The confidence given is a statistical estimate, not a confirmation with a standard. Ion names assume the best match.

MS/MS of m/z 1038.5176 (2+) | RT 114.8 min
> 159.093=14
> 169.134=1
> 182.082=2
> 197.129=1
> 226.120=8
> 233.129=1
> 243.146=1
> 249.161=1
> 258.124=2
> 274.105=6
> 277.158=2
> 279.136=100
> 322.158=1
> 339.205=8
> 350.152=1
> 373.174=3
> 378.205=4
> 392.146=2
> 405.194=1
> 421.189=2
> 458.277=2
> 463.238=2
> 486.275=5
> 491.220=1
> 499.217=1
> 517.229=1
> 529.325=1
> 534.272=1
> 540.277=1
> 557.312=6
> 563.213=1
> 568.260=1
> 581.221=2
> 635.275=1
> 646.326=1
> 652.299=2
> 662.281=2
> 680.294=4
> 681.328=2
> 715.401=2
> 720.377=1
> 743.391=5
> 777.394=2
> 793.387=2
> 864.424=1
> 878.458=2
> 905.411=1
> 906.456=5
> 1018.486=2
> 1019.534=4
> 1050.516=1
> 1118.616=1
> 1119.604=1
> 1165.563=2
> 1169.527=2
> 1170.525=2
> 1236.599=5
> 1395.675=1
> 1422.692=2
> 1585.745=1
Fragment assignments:
| m/z | ion |
|---|---|
| 182.082 | y1 +Y |
| 279.136 | y2 +P |
| 378.205 | y3 +V |
| 274.105 | b3 +SGE |
| 373.174 | b4 +V |
| 517.229 | b6 +SG |
| 680.294 | b7 +Y |
| 905.411 | b9 +PQ |
| 1018.486 | b10 +L |
| 1165.563 | b11 +F |
| 1236.599 | b12 +A |
| 1422.692 | b13 +W |
| 1585.745 | b14 +Y |
| 499.217 | b6-H2O |
| 662.281 | b7-H2O |
| 652.299 | a7 |
| 169.134 | VP-CO internal |
| 197.129 | VP internal |
| 226.120 | PQ internal |
| 249.161 | YI-CO internal |
| 258.124 | AW internal |
| 277.158 | YI internal |
| 322.158 | WY-CO internal |
| 339.205 | PQL internal |
| 350.152 | WY internal |
| 405.194 | FAW internal |
| 421.189 | AWY internal |
| 463.238 | WYI internal |
| 486.275 | PQLF internal |
| 534.272 | AWYI internal |
| 557.312 | PQLFA internal |
| 568.260 | FAWY internal |
| 743.391 | PQLFAW internal |
| 159.093 | immonium W |
Likeliest peptide: SGEVSGYPQLFAWYIVPY (confidence 99%)
Molecular formula: C102H138N20O27
Theoretical neutral mass: 2075.0040 Da
Mass error: +8.0 ppm
Matched intensity: 82%
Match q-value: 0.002
Precursor neutral mass: 2075.021 Da
Peptide ends: one end was not made by the enzyme

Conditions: Organism of origin: Bombyx mori. Conditions of this sample: material: whole animal; time: egg, freshly laid (white); stage: egg. Protease for the digest: trypsin. Measured on Orbitrap Exploris 480 (HCD).